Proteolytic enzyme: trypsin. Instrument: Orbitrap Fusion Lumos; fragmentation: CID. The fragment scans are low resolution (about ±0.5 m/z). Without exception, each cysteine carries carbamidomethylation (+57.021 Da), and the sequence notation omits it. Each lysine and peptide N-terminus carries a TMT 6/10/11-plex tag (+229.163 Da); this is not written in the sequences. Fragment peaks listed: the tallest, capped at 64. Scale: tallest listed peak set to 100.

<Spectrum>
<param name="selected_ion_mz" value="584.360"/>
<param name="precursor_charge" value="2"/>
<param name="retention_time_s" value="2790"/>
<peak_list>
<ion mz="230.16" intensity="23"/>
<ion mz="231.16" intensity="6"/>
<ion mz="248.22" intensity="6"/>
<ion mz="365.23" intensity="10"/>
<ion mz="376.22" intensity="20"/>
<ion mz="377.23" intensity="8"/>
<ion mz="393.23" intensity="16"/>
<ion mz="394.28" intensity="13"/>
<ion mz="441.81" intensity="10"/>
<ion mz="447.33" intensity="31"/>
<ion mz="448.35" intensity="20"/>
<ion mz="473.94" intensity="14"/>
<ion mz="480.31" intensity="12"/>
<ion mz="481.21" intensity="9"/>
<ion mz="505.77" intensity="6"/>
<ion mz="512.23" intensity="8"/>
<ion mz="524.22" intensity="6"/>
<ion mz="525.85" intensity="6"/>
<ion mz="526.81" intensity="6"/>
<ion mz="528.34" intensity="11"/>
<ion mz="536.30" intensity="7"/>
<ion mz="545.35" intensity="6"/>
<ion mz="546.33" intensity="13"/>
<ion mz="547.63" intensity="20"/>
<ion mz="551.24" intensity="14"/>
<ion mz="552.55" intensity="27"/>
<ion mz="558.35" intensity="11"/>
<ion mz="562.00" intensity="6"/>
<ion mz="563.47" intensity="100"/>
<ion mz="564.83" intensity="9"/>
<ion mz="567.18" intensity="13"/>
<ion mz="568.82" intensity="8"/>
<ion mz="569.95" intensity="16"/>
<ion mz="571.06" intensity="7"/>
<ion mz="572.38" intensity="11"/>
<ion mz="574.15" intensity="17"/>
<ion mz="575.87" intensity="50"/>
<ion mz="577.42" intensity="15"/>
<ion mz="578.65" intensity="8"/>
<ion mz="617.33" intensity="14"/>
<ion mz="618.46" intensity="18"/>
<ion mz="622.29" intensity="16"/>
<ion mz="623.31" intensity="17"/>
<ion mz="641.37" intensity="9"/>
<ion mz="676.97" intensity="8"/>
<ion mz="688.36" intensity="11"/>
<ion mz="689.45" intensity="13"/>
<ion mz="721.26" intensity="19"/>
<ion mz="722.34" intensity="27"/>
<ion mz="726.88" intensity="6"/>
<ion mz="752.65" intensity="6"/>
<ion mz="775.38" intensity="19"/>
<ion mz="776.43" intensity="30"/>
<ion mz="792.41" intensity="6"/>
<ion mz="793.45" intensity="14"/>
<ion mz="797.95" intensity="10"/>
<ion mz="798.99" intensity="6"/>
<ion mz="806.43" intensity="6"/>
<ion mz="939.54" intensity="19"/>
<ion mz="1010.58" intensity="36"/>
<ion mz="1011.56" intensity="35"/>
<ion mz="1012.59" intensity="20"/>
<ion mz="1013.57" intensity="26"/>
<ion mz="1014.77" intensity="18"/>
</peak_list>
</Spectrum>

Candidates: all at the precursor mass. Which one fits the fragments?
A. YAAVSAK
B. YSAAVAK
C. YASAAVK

B (YSAAVAK). Matching b and y ions: 6 for A, 12 for B and 8 for C.

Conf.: 0.99
Assignments: a1 (365.23), y1 (376.22), b1 (393.23), y2 (447.33), b2 (480.31), y3-H2O (528.34), y3 (546.33), b3 (551.24), y4 (617.33), b4 (622.29), y5 (688.36), b5 (721.26), y6 (775.38), b6 (792.41)